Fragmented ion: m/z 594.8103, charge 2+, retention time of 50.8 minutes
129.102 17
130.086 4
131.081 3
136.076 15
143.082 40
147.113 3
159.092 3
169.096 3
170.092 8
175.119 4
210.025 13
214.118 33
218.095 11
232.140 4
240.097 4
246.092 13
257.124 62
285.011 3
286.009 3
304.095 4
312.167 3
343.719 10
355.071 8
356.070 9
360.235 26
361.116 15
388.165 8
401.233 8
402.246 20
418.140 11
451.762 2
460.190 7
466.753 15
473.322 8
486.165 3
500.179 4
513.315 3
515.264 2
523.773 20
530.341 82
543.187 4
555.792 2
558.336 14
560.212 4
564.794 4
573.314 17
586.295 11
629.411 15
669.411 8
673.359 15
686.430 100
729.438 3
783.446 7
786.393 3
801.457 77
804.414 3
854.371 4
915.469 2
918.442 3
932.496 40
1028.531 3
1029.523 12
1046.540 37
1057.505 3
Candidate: [Carbamyl]-VNMDGVGIGRK, 45%
Precursor neutral mass: 1187.606 Da
Annotated peaks:
y_1	147.113
y_3	360.235
y_4	473.322
y_5	530.341
y_6	629.411
y_7	686.430
y_7 2+	343.719
y_8	801.457
y_8 2+	401.233
y_9	932.496
y_9 2+	466.753
y_10	1046.540
y_10 2+	523.773
b_1	143.082
b_2	257.124
b_3	388.165
b_5	560.212
y_1-H2O	129.102
y_1-NH3	130.086
y_5-NH3	513.315
y_7-NH3	669.411
y_8-H2O	783.446
y_9-NH3	915.469
y_10-H2O	1028.531
y_10-NH3	1029.523
y_10-NH3 2+	515.264
b_2-NH3	240.097
b_4-NH3	486.165
b_5-NH3	543.187
p-NH3 2+	586.295
internal GVG	214.118
internal NM-CO	218.095
internal NM	246.092
internal MDG	304.095
internal NMD	361.116
internal NMDG	418.140

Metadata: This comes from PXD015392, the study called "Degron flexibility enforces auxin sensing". Organism: Arabidopsis thaliana. Proteins were cut into peptides with trypsin. For these measurements the instrument was Q Exactive Plus.